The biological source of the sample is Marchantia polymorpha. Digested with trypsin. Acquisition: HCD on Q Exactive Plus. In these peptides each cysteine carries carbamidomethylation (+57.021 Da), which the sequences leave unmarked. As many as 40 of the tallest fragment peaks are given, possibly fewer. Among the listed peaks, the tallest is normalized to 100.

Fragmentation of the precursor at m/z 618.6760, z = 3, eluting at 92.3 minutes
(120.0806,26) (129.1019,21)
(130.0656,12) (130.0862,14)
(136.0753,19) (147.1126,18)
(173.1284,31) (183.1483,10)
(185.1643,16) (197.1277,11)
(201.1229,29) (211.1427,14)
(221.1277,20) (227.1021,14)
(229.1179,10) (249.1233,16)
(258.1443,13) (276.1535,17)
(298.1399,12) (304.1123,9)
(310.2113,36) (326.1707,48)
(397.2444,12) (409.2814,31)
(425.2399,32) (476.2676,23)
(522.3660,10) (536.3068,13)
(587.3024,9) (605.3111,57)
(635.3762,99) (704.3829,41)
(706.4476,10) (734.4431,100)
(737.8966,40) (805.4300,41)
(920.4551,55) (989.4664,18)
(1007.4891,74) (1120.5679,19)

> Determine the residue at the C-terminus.
K = lysine.

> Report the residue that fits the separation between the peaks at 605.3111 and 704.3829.
The spacing comes out at 99.0718. That corresponds to valine (V), residue mass 99.0684.

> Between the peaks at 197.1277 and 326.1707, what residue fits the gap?
Peak-to-peak difference 129.0430; matches glutamate (E), residue mass 129.0426.

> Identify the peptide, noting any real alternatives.
VPEVPLVLSDTVESIEK
Probability: 99%

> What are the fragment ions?
129.10 → y(1)-H2O
130.07 → y(2)-NH3^2+
130.09 → y(1)-NH3
147.11 → y(1)
173.13 → internal-LS-CO
183.15 → internal-PL-CO
197.13 → b(2)
201.12 → internal-LS
211.14 → internal-PL
227.10 → internal-PE
229.12 → internal-EV
258.14 → y(2)-H2O
276.15 → y(2)
304.11 → internal-SDT
310.21 → internal-VPL
326.17 → b(3)
397.24 → a(4)
409.28 → internal-VPLV
425.24 → b(4)
476.27 → y(4)
536.31 → internal-PEVPL
587.30 → y(5)-H2O
605.31 → y(5)
635.38 → b(6)
704.38 → y(6)
706.45 → a(7)
734.44 → b(7)
805.43 → y(7)
920.46 → y(8)
989.47 → y(9)-H2O
1007.49 → y(9)
1120.57 → y(10)